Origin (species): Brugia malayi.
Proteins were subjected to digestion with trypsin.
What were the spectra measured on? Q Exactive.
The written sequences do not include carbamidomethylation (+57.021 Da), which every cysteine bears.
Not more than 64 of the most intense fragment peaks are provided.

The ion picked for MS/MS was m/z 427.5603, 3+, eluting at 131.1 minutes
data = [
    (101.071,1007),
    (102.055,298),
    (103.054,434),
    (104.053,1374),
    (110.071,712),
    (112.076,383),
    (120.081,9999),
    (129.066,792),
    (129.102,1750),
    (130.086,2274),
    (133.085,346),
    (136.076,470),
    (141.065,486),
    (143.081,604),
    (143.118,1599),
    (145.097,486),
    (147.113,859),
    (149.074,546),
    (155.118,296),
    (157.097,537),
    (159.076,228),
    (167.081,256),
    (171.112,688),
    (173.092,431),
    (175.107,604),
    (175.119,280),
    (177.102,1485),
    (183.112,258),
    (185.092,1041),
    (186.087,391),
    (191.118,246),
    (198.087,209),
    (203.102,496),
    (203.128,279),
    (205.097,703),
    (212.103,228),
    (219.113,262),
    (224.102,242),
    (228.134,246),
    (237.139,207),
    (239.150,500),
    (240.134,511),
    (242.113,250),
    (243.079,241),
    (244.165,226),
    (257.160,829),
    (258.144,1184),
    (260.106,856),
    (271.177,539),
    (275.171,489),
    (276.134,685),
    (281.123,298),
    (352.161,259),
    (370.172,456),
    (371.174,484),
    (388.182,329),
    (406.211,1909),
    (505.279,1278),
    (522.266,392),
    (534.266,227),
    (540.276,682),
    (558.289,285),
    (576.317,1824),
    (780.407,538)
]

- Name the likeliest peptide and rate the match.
  TTAGGIGFAVMQK (very high)

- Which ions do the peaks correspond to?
  - 101.071: immonium Q
- 104.053: immonium M
- 120.081: immonium F
- 129.066: int AG
- 129.102: y1-H2O
- 130.086: y1-NH3
- 143.118: int GI-CO
- 145.097: int TA-CO
- 147.113: y1
- 171.112: int GI
- 173.092: int TA
- 175.107: a2
- 177.102: int GF-CO
- 185.092: b2-H2O
- 186.087: int AGG
- 191.118: int FA-CO
- 203.102: b2
- 205.097: int GF
- 219.113: int FA
- 228.134: int GGI
- 257.160: y2-H2O
- 258.144: y2-NH3
- 260.106: int MQ
- 275.171: y2
- 276.134: int GFA
- 370.172: b5-H2O
- 388.182: b5
- 406.211: y3
- 505.279: y4
- 540.276: b7-H2O
- 558.289: b7
- 576.317: y5
- 780.407: y7

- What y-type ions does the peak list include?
  y1, y2, y3, y4, y5 and y7.